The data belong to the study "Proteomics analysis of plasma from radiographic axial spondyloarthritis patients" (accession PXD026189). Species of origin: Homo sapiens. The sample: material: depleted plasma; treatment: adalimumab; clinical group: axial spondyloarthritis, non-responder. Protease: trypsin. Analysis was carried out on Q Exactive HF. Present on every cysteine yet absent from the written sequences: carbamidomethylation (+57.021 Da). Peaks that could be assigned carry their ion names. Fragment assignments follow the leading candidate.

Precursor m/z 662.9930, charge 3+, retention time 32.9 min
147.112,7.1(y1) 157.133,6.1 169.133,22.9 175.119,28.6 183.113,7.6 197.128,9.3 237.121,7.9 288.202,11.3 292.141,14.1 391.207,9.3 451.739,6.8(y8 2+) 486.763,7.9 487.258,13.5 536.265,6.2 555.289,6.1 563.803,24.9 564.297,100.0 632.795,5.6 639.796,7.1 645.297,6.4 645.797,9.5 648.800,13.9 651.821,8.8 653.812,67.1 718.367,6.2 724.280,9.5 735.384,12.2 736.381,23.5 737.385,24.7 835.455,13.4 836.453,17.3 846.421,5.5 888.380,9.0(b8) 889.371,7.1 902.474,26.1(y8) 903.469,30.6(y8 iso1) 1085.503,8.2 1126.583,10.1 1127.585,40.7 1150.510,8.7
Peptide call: SGQSEDRQPVPGQQMTLK isolated at M+1
Assignment confidence: very low, 15%
Other candidates: SGQSEDRQ[Deamidated]PVPGQQMTLK [very low, 10%]; SGQ[Deamidated]SEDRQPVPGQQMTLK [very low, 10%]